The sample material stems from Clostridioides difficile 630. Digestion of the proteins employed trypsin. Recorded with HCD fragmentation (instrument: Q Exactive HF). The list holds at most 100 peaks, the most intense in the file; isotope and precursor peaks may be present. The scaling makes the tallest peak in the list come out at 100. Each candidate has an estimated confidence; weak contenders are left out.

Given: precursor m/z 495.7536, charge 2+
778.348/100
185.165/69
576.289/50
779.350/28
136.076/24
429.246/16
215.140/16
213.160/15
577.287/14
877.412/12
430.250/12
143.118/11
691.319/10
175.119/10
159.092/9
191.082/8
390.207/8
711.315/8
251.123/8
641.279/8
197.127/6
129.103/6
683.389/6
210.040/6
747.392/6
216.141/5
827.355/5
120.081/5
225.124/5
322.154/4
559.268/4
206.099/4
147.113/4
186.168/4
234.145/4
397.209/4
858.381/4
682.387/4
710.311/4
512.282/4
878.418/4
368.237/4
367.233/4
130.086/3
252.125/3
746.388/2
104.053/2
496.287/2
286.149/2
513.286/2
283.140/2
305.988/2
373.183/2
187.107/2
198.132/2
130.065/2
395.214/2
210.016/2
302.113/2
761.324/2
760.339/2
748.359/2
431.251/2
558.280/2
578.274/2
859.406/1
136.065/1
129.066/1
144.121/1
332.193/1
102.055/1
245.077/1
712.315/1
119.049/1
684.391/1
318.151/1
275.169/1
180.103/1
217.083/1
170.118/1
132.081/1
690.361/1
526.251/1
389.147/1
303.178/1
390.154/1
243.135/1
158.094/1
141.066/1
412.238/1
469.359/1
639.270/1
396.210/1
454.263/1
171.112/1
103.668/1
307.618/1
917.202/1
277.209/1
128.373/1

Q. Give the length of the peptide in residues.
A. Residues: 8.

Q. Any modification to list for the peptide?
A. Nope.

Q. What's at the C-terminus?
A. The residue is arginine (R).

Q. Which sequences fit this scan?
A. LVSDWSQR
Confidence in the match: secure

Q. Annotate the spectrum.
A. 158.094 [y1-NH3], 159.092 [immonium W], 175.119 [y1], 185.165 [a2], 186.168 [a2 iso1], 187.107 [internal VS], 213.160 [b2], 286.149 [y2-NH3], 302.113 [internal DW], 303.178 [y2], 373.183 [y3-NH3], 389.147 [internal SDW], 390.207 [y3], 397.209 [b4-H2O], 558.280 [y4-H2O], 559.268 [y4-NH3], 576.289 [y4], 691.319 [y5], 760.339 [y6-H2O], 761.324 [y6-NH3], 778.348 [y6], 779.350 [y6 iso1], 859.406 [y7-H2O], 877.412 [y7], 878.418 [y7 iso1]
Probably co-isolated: ELGIM[Oxidation]PGGAK, 2+, precursor 494.76. Ions: 147.113 [y1], 243.135 [b2], 275.169 [y3], 332.193 [y4], 429.246 [y5], 746.388 [y8]